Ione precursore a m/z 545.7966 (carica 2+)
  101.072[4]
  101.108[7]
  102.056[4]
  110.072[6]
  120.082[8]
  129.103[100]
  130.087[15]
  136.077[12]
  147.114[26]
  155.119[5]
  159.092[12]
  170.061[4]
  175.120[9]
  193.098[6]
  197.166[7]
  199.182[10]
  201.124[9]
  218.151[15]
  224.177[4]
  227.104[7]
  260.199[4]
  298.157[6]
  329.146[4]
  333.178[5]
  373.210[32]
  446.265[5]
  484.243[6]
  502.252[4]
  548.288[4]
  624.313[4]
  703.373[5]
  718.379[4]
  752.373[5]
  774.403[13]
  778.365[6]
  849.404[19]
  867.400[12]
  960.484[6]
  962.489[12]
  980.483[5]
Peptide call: KLAFEEPEK
Est. probability: 0.99
Also possible: nothing close
PTMs: none | Molecular formula: C50H79N11O16 | Mass error: +7.3 ppm | Measured neutral mass: 1089.579 Da
Interpreted peaks:
  101.072[4] none
  101.108[7] a1
  102.056[4] immonium E
  110.072[6] none
  120.082[8] immonium F
  129.103[100] y1-H2O
  130.087[15] y1-NH3
  136.077[12] none
  147.114[26] y1
  155.119[5] none
  159.092[12] none
  170.061[4] none
  175.120[9] none
  193.098[6] none
  197.166[7] none
  199.182[10] none
  201.124[9] none
  218.151[15] none
  224.177[4] b2-H2O
  227.104[7] none
  260.199[4] none
  298.157[6] none
  329.146[4] none
  333.178[5] none
  373.210[32] y3
  446.265[5] none
  484.243[6] y4-H2O
  502.252[4] y4
  548.288[4] none
  624.313[4] none
  703.373[5] none
  718.379[4] b6
  752.373[5] none
  774.403[13] none
  778.365[6] y6
  849.404[19] y7
  867.400[12] none
  960.484[6] none
  962.489[12] y8
  980.483[5] none

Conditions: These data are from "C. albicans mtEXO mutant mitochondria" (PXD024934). Taxon: Candida albicans. Conditions of this sample: material: isolated mitochondria; extract: FASP trypsin digest. Digestion was done with trypsin. The instrument in this experiment was LTQ Orbitrap Elite; ions were fragmented by HCD.